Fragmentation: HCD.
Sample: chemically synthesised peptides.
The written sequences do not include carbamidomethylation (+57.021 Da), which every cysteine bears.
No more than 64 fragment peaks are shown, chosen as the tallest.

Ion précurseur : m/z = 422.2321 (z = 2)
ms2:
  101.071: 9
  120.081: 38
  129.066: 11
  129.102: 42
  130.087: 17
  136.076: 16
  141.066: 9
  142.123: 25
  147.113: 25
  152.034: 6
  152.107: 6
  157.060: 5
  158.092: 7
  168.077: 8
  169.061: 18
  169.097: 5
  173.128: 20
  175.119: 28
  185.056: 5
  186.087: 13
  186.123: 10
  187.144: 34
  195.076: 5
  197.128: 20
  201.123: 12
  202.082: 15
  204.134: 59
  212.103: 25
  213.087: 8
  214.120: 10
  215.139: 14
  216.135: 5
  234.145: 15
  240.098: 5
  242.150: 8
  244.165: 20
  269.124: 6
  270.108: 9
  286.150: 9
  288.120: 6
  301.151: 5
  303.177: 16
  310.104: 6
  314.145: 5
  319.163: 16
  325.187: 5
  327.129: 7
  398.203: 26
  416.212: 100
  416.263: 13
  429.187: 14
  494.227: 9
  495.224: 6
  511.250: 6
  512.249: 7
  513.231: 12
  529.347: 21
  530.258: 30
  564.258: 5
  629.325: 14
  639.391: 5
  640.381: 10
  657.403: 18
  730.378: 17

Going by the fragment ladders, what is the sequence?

For precursor m/z 422.2321 and charge 2+: neutral mass 842.450 Da.

Reading the y ions from the C-terminus, with water plus a proton (19.018) as the start:
y1 147.113: +128.095 = K
y2 204.134: +57.021 = G
y3 319.163: +115.029 = D
y4 416.212: +97.049 = P
y5 530.258: +114.046 = N
y6 629.325: +99.067 = V
y7 730.378: +101.053 = T
The whole peptide (MH+) lies 113.08 above the last y ion, matching L/I

Result: ITVNPDGK, 842.450 Da (calculated). The ladders do not distinguish L from I.

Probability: 99%
Fragment assignments:
| m/z | ion |
|---|---|
| 129.10 | y(1)-18 |
| 130.09 | y(1)-17 |
| 147.11 | y(1) |
| 173.13 | internal TV-28 |
| 186.12 | y(2)-18 |
| 187.14 | a(2) |
| 197.13 | b(2)-18 |
| 201.12 | internal TV |
| 204.13 | y(2) |
| 212.10 | internal NP |
| 213.09 | internal PD |
| 214.12 | internal VN |
| 215.14 | b(2) |
| 270.11 | internal PDG |
| 301.15 | y(3)-18 |
| 319.16 | y(3) |
| 327.13 | internal NPD |
| 398.20 | y(4)-18 |
| 416.21 | y(4) |
| 512.25 | y(5)-18 |
| 513.23 | y(5)-17 |
| 530.26 | y(5) |
| 629.33 | y(6) |
| 730.38 | y(7) |